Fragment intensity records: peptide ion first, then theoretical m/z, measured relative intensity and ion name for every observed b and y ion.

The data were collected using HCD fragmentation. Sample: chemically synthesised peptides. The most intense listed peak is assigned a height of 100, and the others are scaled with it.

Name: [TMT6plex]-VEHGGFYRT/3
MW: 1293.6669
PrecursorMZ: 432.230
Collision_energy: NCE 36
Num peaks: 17
120.066 1 y1
298.174 19 b3++
326.684 8 b4++
329.239 30 b1
355.195 9 b5++
419.204 3 y7++
428.729 3 b6++
439.230 7 y3
458.281 100 b2
586.298 5 y4
595.340 3 b3
643.320 16 y5
700.341 41 y6
709.383 2 b5
837.400 3 y7
856.451 1 b6
966.443 1 y8

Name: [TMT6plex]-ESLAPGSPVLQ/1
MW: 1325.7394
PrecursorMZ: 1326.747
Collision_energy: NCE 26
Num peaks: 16
260.160 3 y2
359.213 4 b1
446.245 5 b2
456.282 12 y4
543.314 1 y5
559.329 20 b3
630.366 100 b4
697.388 90 y7
727.419 4 b5
768.425 19 y8
784.440 10 b6
871.472 68 b7
881.509 2 y9
968.525 5 b8
1067.593 34 b9
1180.677 59 b10

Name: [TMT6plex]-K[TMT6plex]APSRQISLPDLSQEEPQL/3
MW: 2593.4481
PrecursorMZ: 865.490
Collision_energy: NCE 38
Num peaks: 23
132.102 2 y1
260.160 16 y2
329.736 1 b2++
357.213 67 y3
499.829 5 b5++
563.858 5 b6++
587.428 15 b1
620.401 5 b7++
658.465 7 b2
663.917 23 b8++
720.459 25 b9++
768.985 3 b10++
826.498 100 b11++
883.040 14 b12++
926.556 15 b13++
990.586 15 b14++
998.651 1 b5
1055.107 18 b15++
1119.628 12 b16++
1239.794 1 b7
1326.826 1 b8
1439.910 3 b9
1651.990 1 b11

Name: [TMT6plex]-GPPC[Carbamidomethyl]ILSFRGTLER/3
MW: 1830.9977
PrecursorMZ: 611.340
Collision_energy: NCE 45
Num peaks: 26
175.119 100 y1
287.192 89 b1
288.161 1 y5++
304.162 6 y2
366.212 1 y6++
384.244 49 b2
417.246 6 y3
439.746 1 y7++
481.297 1 b3
483.262 2 y8++
518.293 4 y4
539.804 2 y9++
575.315 26 y5
629.352 2 b9++
641.328 67 b4
676.361 3 y11++
708.387 2 b11++
724.888 7 y12++
754.412 18 b5
773.414 7 y13++
867.496 5 b6
878.484 2 y7
954.528 3 b7
965.516 2 y8
1101.596 2 b8
1448.768 1 y12

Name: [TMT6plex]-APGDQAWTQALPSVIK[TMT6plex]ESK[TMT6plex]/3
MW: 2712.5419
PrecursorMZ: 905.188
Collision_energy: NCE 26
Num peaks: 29
301.207 40 b1
376.276 21 y1
463.308 8 y2
531.850 6 y5++
570.308 24 b4
592.350 8 y3
673.426 76 y8++
698.367 6 b5
729.968 16 y9++
765.487 11 y10++
769.404 29 b6
829.516 6 y11++
880.040 10 y12++
949.608 13 y4
955.484 19 b7
973.080 6 y13++
1056.531 8 b8
1062.692 10 y5
1072.628 18 y15++
1126.128 6 b17++
1184.590 5 b9
1207.178 35 y18++
1248.793 6 y7
1255.627 15 b10
1345.846 100 y8
1368.711 21 b11
1458.930 8 y9
1529.967 5 y10
1651.864 5 b14

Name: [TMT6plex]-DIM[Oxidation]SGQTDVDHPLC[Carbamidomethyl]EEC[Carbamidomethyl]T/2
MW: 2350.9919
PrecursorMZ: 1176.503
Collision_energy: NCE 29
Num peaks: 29
280.096 4 y2
345.197 25 b1
409.139 2 y3
458.281 14 b2
605.317 8 b3
630.255 2 y10++
692.349 6 b4
698.212 10 y5
722.832 25 b11++
749.370 2 b5
771.359 7 b12++
811.296 4 y6
827.901 23 b13++
877.429 8 b6
907.916 22 b14++
908.349 100 y7
972.437 25 b15++
978.476 4 b7
1036.959 38 b16++
1045.408 23 y8
1093.503 24 b8
1116.974 25 b17++
1160.435 11 y9
1192.572 10 b9
1259.503 13 y10
1307.599 32 b10
1374.530 4 y11
1444.658 35 b11
1475.578 4 y12

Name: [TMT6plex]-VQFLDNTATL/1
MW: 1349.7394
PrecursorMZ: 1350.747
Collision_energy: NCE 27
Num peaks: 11
329.239 16 b1
457.297 27 b2
604.366 31 b3
717.450 39 b4
832.477 100 b5
894.457 2 y8
946.520 33 b6
1022.515 7 y9
1047.567 45 b7
1118.604 53 b8
1219.652 42 b9

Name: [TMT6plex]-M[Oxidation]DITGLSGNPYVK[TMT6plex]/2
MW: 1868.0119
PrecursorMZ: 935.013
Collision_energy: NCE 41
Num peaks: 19
376.276 100 y1
377.206 5 b1
475.344 47 y2
492.233 21 b2
605.317 5 b3
638.407 11 y3
706.364 5 b4
735.460 86 y4
763.386 9 b5
849.503 7 y5
876.470 3 b6
906.525 12 y6
963.502 1 b7
993.557 11 y7
1020.523 1 b8
1134.566 4 b9
1163.662 12 y9
1264.710 4 y10
1492.821 1 y12

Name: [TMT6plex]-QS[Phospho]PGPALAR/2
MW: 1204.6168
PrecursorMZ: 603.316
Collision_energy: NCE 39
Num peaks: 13
175.119 51 y1
246.156 7 y2
358.229 34 b1
359.240 7 y3
430.277 2 y4
525.227 6 b2
527.330 13 y5
584.352 6 y6
679.301 13 b4
681.404 100 y7
847.391 5 b6
848.403 2 y8
960.475 2 b7

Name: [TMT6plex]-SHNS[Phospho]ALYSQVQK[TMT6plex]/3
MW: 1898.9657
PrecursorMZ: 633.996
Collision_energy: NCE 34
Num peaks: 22
227.634 1 b2++
252.671 3 y2++
284.656 11 b3++
302.205 2 y3++
317.202 4 b1
366.234 2 y4++
368.155 11 b4++
376.276 49 y1
403.673 23 b5++
454.261 7 b2
460.215 60 b6++
504.334 100 y2
541.747 19 b7++
568.304 6 b3
603.403 62 y3
649.292 7 b9++
698.827 2 b10++
731.461 19 y4
818.493 33 y5
919.424 11 b6
981.557 14 y6
1082.487 3 b7